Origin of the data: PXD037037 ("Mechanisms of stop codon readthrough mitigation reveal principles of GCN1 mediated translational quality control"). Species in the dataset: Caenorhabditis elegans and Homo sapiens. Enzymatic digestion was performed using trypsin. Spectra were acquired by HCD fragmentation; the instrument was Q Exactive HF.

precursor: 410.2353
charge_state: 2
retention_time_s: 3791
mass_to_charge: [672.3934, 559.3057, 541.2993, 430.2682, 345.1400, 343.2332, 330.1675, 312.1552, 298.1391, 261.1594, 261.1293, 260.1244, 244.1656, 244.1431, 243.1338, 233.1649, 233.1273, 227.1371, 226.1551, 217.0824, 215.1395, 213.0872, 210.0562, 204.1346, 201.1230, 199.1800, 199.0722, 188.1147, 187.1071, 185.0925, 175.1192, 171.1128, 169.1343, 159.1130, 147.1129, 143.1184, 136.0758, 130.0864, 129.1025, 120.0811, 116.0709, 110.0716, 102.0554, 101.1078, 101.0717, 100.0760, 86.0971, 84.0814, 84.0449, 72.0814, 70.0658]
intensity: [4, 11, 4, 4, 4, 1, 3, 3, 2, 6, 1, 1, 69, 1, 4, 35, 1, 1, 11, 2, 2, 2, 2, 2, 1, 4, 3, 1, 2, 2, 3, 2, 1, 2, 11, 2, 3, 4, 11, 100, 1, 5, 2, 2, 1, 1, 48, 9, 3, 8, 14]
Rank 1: FLESVPK, 99%
Modifications: none | Formula: C39H62N8O11 | Mass error: +2.7 ppm | Intensity explained: 89% | Bonds covered: 6 of 6 | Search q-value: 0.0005 | Protein match: Mitochondrial import receptor subunit tomm-70 (tomm-70, Q02335) | Residues: 318-324 | Species: Caenorhabditis elegans | Precursor neutral mass: 818.456 Da
Annotated peaks: {"Imm-F": 120.0811, "y2": 244.1656, "Imm-L/I": 86.0971, "a2": 233.1649, "Imm-P": 70.0658, "y1-H2O": 129.1025, "y1": 147.1129, "y2-H2O": 226.1551, "y5": 559.3057, "Imm-K-NH3": 84.0814, "Imm-V": 72.0814, "b2": 261.1594, "y6": 672.3934, "internal LE": 243.1338, "y4": 430.2682, "y1-NH3": 130.0864, "y5-H2O": 541.2993, "internal LES": 330.1675, "Imm-E-H2O": 84.0449, "internal LES-H2O": 312.1552, "internal ES-H2O": 199.0722, "Imm-E": 102.0554, "internal LE-CO": 215.1395, "internal SV-CO": 159.1130, "Imm-K": 101.1078, "internal SV": 187.1071, "internal ES": 217.0824, "y3": 343.2332, "y2-NH3": 227.1371}